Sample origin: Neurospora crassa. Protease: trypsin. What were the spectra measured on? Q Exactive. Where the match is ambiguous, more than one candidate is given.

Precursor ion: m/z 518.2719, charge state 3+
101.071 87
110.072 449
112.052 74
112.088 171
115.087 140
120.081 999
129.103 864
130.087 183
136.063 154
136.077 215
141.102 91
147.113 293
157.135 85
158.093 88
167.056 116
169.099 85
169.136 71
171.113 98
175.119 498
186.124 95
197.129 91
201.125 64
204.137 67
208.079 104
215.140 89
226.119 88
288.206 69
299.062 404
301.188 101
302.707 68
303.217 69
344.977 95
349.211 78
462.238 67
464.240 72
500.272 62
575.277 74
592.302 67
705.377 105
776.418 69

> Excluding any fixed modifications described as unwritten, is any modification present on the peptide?
No, none.

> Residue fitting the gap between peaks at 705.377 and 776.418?
Difference 71.041, in line with alanine (A) (residue mass 71.037).

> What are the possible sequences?
1. ADKFPAFAIQDTTK	0.99

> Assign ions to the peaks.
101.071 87 [imm(Q)]
110.072 449 [?]
112.052 74 [?]
112.088 171 [?]
115.087 140 [?]
120.081 999 [imm(F)]
129.103 864 [y1-H2O]
130.087 183 [y1-NH3]
136.063 154 [?]
136.077 215 [?]
141.102 91 [?]
147.113 293 [y1]
157.135 85 [?]
158.093 88 [?]
167.056 116 [?]
169.099 85 [?]
169.136 71 [?]
171.113 98 [?]
175.119 498 [?]
186.124 95 [?]
197.129 91 [?]
201.125 64 [?]
204.137 67 [?]
208.079 104 [?]
215.140 89 [?]
226.119 88 [?]
288.206 69 [?]
299.062 404 [?]
301.188 101 [?]
302.707 68 [?]
303.217 69 [?]
344.977 95 [?]
349.211 78 [y3]
462.238 67 [b4]
464.240 72 [y4]
500.272 62 [?]
575.277 74 [y5-NH3]
592.302 67 [y5]
705.377 105 [y6]
776.418 69 [y7]

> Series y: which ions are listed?
y1, y3, y4, y5, y6 and y7.

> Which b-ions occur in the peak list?
b4.